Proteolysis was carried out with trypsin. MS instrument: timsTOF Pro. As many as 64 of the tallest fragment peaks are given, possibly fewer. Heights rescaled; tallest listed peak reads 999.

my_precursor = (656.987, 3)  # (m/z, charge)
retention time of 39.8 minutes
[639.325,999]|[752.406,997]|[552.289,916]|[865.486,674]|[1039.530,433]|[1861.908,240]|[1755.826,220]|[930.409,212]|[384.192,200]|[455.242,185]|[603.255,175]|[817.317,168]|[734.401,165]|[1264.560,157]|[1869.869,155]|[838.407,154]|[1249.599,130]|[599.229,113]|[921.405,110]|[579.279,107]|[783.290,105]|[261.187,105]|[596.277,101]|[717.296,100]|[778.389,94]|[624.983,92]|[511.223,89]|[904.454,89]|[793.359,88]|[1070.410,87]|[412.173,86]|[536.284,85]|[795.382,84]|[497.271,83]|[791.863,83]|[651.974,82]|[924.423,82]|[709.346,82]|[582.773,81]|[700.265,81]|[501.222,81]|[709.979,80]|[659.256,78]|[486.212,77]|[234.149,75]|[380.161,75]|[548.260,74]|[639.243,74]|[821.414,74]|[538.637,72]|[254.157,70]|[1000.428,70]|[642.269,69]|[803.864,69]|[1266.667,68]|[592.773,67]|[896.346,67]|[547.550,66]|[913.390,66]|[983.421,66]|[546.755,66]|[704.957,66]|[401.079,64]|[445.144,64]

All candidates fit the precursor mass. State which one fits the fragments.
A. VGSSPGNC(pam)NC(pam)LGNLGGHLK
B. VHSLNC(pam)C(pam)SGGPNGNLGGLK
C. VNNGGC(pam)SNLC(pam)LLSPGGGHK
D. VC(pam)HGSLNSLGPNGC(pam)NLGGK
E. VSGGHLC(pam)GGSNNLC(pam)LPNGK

VNNGGC(pam)SNLC(pam)LLSPGGGHK, candidate C. The b and y ions that match come to 1 for A, 1 for B, 11 for C, 1 for D and 1 for E.

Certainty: 99%
Assignments: 455.242 = y_5; 552.289 = y_6; 639.325 = y_7; 752.406 = y_8; 865.486 = y_9; 1039.530 = y_10; 1266.667 = y_12; 1755.826 = y_17; 1869.869 = y_18; 817.317 = b_8; 930.409 = b_9; 734.401 = y_8-H2O; 599.229 = b_6-NH3; 913.390 = b_9-NH3